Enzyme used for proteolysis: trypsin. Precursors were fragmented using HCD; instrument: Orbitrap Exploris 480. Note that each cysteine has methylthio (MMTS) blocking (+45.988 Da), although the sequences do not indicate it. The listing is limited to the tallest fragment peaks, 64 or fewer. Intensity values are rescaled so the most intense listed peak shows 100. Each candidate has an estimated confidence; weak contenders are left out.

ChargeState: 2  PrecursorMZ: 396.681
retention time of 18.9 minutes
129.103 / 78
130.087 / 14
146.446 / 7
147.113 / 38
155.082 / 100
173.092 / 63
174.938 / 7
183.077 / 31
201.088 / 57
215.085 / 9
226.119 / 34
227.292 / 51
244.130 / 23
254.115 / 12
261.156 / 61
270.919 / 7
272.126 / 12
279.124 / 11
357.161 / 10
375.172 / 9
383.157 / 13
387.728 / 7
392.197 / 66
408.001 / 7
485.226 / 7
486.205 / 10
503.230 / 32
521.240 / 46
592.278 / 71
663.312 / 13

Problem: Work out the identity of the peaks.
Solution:
- y1 +K, 147.113
- y2 +N, 261.156
- y3 +M, 392.197
- y4 +E, 521.240
- y5 +A, 592.278
- y6 +A, 663.312
- b2 +EA, 201.088
- b3 +A, 272.126
- y1-H2O, 129.103
- y1-NH3, 130.087
- y3-NH3, 375.172
- y4-H2O, 503.230
- b2-H2O, 183.077
- b3-H2O, 254.115
- b4-H2O, 383.157
- a2, 173.092
- a3, 244.130

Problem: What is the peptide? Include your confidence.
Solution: EAAEMNK
Match probability: 0.99

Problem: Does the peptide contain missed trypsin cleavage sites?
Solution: None.

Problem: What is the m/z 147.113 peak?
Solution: The annotation at m/z 147.113 is y1, which stands for the last residue (K), charge 1+.

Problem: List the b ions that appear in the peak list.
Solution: b2 and b3.